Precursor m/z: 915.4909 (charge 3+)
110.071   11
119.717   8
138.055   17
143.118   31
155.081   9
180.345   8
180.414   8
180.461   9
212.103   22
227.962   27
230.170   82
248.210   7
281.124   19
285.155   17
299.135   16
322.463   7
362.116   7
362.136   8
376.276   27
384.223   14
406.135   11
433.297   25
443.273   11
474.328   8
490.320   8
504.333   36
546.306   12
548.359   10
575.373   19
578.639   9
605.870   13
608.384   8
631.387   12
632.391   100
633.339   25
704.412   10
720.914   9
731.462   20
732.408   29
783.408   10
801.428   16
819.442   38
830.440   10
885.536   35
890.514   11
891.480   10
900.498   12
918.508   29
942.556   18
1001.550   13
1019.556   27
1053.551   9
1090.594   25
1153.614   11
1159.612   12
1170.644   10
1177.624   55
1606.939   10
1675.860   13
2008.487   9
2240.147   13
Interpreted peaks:
376.276 y1
433.297 y2
504.333 y3
575.373 y4
632.391 y5
731.462 y6
885.536 y8
443.273 y8^2
942.556 y9
1170.644 y11
546.306 b3
633.339 b4
732.408 b5
819.442 b6
918.508 b7
1019.556 b8
1090.594 b9
1177.624 b10
1153.614 y11-NH3
801.428 b6-H2O
900.498 b7-H2O
1001.550 b8-H2O
1159.612 b10-H2O
704.412 a5
890.514 a7
155.081 internal-GP
212.103 internal-PN
281.124 internal-SPN-H2O
285.155 internal-GVGA
299.135 internal-SPN
230.170 intact tag
Call: (+229.16)-STQSVSVTASPNSVNNGPGVGAAGK(+229.16)
Match probability: 99%
Calculated mass: 2743.4506 Da
Precursor mass error: +0.1 ppm

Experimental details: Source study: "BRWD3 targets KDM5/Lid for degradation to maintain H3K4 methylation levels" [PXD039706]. Source organism: Drosophila melanogaster. Recorded for this sample: material: embryos; time: 18-24 h after egg laying; extract: anti-HA immunoprecipitation; mixed conditions: BRWD3-HA IP and Oregon-R control IP, 3 replicates each. Proteins were digested with trypsin. How were the spectra acquired? On Orbitrap Fusion, using HCD.